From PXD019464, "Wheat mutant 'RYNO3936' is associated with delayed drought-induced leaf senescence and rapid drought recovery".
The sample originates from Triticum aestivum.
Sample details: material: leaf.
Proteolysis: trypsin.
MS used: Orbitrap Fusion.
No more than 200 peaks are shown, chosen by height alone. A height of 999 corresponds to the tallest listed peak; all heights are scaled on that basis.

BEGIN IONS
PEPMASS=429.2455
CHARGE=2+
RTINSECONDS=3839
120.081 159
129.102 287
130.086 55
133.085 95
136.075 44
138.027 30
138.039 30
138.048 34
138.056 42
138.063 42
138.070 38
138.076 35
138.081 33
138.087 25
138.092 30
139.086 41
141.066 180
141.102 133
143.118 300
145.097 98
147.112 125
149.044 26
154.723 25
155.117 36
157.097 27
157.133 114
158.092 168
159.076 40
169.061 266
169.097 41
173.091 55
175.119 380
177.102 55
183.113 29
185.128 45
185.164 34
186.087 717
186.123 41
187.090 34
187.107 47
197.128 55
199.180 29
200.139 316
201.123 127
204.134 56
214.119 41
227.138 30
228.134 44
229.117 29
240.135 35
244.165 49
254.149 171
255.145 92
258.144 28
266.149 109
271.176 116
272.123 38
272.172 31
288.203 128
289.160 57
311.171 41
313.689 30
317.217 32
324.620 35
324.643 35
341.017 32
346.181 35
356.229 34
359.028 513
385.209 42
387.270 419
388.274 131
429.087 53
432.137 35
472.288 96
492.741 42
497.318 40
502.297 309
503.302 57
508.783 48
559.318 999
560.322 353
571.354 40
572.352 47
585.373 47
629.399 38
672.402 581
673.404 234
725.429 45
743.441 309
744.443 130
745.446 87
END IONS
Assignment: ANIGDVLR (0.99)
Elemental formula: C36H64N12O12; Calculated mass: 856.4767 Da; Backbone bonds with an ion: 6 of 7; Precursor neutral mass: 856.476 Da
Annotation: a2 (158.092), b2-NH3 (169.061), y1 (175.119), b2 (186.087), b2 isotope (187.090), internal-NI-CO (200.139), internal-NI (228.134), a3 (271.176), internal-GDV (272.123), y2 (288.203), y7-NH3(2+) (385.209), y3 (387.270), y3 isotope (388.274), y4 (502.297), y4 isotope (503.302), y5 (559.318), y5 isotope (560.322), y6 (672.402), y6 isotope (673.404)